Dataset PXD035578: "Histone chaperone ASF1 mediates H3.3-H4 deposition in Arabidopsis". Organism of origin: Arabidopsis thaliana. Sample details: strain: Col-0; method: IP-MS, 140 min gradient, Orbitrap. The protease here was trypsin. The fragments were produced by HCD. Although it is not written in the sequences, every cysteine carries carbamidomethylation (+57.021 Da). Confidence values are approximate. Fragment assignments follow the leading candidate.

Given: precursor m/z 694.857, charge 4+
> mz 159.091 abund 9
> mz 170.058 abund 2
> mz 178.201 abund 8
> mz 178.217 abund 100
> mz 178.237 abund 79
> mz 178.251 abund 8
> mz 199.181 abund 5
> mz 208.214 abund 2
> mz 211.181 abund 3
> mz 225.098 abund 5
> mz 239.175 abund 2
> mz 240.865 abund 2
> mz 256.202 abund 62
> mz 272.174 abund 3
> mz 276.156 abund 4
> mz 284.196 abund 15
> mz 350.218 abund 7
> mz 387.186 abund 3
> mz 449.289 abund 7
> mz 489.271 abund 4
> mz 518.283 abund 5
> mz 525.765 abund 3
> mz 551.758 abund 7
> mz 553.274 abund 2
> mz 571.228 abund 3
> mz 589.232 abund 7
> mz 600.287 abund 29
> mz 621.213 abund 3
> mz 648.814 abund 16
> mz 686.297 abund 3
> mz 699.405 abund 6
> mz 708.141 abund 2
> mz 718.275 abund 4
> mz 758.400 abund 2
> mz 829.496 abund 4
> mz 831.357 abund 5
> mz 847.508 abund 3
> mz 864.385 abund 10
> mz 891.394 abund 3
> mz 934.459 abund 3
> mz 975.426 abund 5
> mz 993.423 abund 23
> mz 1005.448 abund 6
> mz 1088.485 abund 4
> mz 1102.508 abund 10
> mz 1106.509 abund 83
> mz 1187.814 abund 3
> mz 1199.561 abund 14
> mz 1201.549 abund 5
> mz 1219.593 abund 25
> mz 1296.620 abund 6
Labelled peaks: {"272.174": "y2 +PR", "1005.448": "y8", "1102.508": "y9 +P", "551.758": "y9^2+", "1199.561": "y10 +P", "600.287": "y10^2+", "1296.620": "y11 +P", "648.814": "y11^2+", "350.218": "b3 +LVH", "449.289": "b4 +V", "847.508": "b8", "686.297": "y5-NH3", "829.496": "b8-H2O", "159.091": "imm. W"}
Top hit: LVHVPSLTVFSNWPPPNSTMHYPR
Confidence: 90%
PTMs: none
Elemental formula: C129H190N34O33S
Intensity explained: 20%
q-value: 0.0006
Neutral mass: 2775.399 Da